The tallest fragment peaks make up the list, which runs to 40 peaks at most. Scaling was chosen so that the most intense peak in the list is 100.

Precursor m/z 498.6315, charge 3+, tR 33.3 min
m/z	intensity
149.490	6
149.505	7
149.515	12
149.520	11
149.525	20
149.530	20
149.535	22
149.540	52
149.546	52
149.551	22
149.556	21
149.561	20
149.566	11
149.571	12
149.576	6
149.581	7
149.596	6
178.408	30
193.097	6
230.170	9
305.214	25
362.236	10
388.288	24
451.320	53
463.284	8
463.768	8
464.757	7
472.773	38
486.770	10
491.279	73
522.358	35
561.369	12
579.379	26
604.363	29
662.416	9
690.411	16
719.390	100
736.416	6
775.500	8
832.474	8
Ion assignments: y1 +K(tmtpro) at 451.320, y2 +A at 522.358, y3 +G at 579.379, y4 +T(-h2o) at 662.416, y5 +L at 775.500, b1 +(tmtpro)-G at 362.236, b2 +E at 491.279, b3 +L at 604.363, b4 +D at 719.390, b5 +L at 832.474, y3-H2O at 561.369, a2 at 463.284, tag ion at 305.214
Proposed sequence: (tmtpro)-GELDLT(-h2o)GAK(tmtpro)
Certainty: 90%
Other contenders: none in contention
Modifications: a TMTpro tag on the N-terminus, dehydration on T6 and a TMTpro tag on K9
Monoisotopic mass: 1492.8746 Da
Bonds covered: 8 of 8
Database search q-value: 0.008
From protein: General transcription factor IIF subunit 2 (GTF2F2, P13984)
Protein's organism: Homo sapiens
Precursor neutral mass: 1492.873 Da

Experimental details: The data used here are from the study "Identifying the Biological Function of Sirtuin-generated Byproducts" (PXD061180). Sample: Homo sapiens. Conditions of this sample: strain: HCT116; material: cell lysate; extract: soluble fraction after 48-58 °C heat gradient; multiplexed treatments: water control, O-acetyl-ADP-ribose, ADP-ribose, nicotinamide, NAD, AMP (1 mM each). Proteolysis: trypsin. Fragmentation by HCD; spectra measured on Orbitrap Fusion Lumos.